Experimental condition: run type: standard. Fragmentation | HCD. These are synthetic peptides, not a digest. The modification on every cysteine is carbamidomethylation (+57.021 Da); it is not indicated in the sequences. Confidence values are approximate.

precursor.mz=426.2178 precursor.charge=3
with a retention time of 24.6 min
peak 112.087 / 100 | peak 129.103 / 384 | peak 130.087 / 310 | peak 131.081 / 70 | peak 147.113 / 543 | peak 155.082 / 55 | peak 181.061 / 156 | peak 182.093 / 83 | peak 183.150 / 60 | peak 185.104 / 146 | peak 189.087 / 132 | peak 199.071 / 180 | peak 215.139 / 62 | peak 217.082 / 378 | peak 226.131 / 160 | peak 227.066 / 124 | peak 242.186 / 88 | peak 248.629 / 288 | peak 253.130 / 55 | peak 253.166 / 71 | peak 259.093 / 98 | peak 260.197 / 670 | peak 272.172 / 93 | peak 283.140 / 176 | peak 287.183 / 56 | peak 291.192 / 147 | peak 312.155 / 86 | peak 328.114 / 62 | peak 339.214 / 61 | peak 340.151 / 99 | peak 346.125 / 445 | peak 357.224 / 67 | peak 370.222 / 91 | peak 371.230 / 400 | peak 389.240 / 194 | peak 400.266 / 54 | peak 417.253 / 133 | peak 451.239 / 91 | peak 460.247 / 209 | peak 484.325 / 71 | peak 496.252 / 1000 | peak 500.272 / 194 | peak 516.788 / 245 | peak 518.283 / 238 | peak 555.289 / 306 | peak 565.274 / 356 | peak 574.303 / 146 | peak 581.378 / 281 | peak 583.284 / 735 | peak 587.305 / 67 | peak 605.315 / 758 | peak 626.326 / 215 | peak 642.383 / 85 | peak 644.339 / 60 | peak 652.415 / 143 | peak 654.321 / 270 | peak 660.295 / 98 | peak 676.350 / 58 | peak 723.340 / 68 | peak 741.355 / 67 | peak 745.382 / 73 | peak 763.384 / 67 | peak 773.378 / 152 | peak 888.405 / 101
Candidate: EDLRSASEELK
Confidence: 99%
PTMs: none | Molecular formula: C52H89N15O22 | Calculated mass: 1275.6307 Da | Bond coverage: 10 of 10 | Observed mass: 1275.632 Da
Fragment ions: 112.087 immonium R-NH3 | 129.103 y1-H2O | 130.087 y1-NH3 | 147.113 y1 | 217.082 a2 | 227.066 b2-H2O | 242.186 y2-H2O | 248.629 b4-H2O++ | 259.093 internal EE | 260.197 y2 | 328.114 internal SEE-H2O | 339.214 internal LRS-H2O | 340.151 b3-H2O | 346.125 internal SEE | 357.224 internal LRS | 371.230 y3-H2O | 389.240 y3 | 451.239 y8-H2O++ | 460.247 y8++ | 496.252 b4-H2O | 500.272 y4-H2O | 516.788 y9++ | 518.283 y4 | 574.303 y10++ | 583.284 b5-H2O | 587.305 y5-H2O | 605.315 y5 | 654.321 b6-H2O | 676.350 y6 | 741.355 b7-H2O | 763.384 y7 | 888.405 b8